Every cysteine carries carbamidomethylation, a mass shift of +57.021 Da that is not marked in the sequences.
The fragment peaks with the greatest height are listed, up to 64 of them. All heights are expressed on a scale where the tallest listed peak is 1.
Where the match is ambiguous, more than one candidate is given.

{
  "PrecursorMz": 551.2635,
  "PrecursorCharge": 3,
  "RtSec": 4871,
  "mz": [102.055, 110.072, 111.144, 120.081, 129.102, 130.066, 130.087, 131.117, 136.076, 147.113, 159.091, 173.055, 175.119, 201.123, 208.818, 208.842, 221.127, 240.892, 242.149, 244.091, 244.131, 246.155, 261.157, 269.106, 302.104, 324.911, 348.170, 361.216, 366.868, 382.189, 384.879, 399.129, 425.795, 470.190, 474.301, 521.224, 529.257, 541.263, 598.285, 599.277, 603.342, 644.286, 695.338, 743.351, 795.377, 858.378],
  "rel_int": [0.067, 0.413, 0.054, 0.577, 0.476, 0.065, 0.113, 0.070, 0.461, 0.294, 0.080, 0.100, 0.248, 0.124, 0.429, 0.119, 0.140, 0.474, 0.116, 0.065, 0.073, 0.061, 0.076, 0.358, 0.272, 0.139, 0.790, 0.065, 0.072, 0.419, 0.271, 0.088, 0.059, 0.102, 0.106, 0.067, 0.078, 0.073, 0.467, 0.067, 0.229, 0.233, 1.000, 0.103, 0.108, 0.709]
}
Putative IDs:
- MHLFDVDVPGGSSYK, 99%
Modifications: none; Calculated monoisotopic mass: 1650.7712 Da; Mass error: -1.5 ppm; Intensity explained: 63%; Order taken from the database: M1-H2, G11-Y14
Peak assignments: 110.072 -> H immonium; 120.081 -> F immonium; 129.102 -> y1-18; 130.087 -> y1-17; 136.076 -> Y immonium; 147.113 -> y1; 261.157 -> internal-LF; 269.106 -> b2; 348.170 -> y7^2; 382.189 -> b3; 529.257 -> b4; 541.263 -> y5; 598.285 -> y6; 644.286 -> b5; 695.338 -> y7; 743.351 -> b6; 858.378 -> b7

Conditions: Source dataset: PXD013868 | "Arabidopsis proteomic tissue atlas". Species: Arabidopsis thaliana. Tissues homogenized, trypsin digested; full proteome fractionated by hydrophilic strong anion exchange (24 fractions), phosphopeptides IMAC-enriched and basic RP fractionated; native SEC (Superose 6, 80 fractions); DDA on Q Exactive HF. Recorded for this sample: strain: Columbia-0; genotype: wild type. The protease here was trypsin. Spectra were recorded on Q Exactive HF using HCD fragmentation.